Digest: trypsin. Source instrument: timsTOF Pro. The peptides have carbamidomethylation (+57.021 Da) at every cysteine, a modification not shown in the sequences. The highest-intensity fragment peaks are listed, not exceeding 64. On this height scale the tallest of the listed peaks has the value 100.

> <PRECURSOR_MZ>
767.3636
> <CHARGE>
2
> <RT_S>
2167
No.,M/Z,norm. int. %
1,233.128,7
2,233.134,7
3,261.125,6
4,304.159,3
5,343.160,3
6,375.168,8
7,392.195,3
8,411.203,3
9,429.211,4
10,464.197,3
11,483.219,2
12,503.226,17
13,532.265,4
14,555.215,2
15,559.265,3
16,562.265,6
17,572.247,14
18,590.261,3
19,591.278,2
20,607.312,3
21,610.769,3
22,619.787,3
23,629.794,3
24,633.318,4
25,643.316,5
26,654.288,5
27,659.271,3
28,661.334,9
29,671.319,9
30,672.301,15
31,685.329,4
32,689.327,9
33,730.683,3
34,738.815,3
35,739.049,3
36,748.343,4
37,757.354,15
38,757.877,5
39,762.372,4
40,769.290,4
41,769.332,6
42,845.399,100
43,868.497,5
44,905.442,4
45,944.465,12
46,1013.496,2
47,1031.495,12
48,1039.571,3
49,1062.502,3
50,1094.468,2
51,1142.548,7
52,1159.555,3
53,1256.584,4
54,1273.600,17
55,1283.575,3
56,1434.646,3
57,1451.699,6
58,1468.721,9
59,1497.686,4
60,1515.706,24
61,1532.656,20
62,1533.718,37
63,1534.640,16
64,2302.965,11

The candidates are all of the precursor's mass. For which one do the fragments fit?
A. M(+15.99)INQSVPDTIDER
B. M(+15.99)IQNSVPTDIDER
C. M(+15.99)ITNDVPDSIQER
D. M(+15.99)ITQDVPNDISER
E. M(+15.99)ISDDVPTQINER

(A)
In terms of matched b and y ions, the counts are 14 for A, 11 for B, 3 for C, 3 for D and 3 for E.

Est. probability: 0.99
Annotation:
ion	m/z
y2	304.159
y4	532.265
y5	633.318
y6	748.343
y7	845.399
y8	944.465
y9	1031.495
y10	1159.555
y11	1273.600
b2	261.125
b3	375.168
b4	503.226
b5	590.261
b6	689.327
y9-H2O	1013.496
y11-NH3	1256.584
y12-NH3(2+)	685.329
b5-H2O	572.247
b6-H2O	671.319
b6-NH3	672.301
a2	233.134
a5	562.265
a6	661.334
precursor	1533.718
internal NQSV	429.211